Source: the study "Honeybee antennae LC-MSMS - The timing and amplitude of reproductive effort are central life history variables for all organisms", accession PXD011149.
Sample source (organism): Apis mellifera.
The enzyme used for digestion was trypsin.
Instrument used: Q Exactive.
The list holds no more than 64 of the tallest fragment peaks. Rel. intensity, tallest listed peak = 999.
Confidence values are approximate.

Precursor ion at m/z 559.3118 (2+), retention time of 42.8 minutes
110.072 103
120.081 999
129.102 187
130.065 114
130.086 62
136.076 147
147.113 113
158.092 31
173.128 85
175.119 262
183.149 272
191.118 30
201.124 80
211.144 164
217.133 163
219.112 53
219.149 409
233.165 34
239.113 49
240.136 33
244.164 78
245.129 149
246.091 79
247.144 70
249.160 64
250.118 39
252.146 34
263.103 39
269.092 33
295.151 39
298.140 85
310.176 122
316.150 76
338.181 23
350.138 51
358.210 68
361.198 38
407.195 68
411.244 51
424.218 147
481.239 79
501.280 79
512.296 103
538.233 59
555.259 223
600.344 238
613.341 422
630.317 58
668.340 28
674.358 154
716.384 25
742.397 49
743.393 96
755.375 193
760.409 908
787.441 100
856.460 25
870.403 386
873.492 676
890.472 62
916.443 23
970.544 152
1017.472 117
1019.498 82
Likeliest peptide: FPLFTTVHR (confidence 99%)
Mods: none | Monoisotopic mass: 1116.6080 Da | Bonds covered: 7 of 8 | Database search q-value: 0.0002 | Neutral mass: 1116.609 Da | Order not shown by the fragments: V7-H8
Marked peaks: 110.072: H immonium | 120.081: F immonium | 158.092: y(1)-NH3 | 173.128: internal TV-CO | 175.119: y(1) | 183.149: internal PL-CO | 201.124: internal TV | 211.144: internal PL | 217.133: a(2) | 245.129: b(2) | 295.151: y(2)-NH3 | 338.181: internal TVH | 358.210: b(3) | 411.244: y(3) | 512.296: y(4) | 613.341: y(5) | 742.397: y(6)-H2O | 760.409: y(6) | 856.460: y(7)-NH3 | 873.492: y(7) | 970.544: y(8)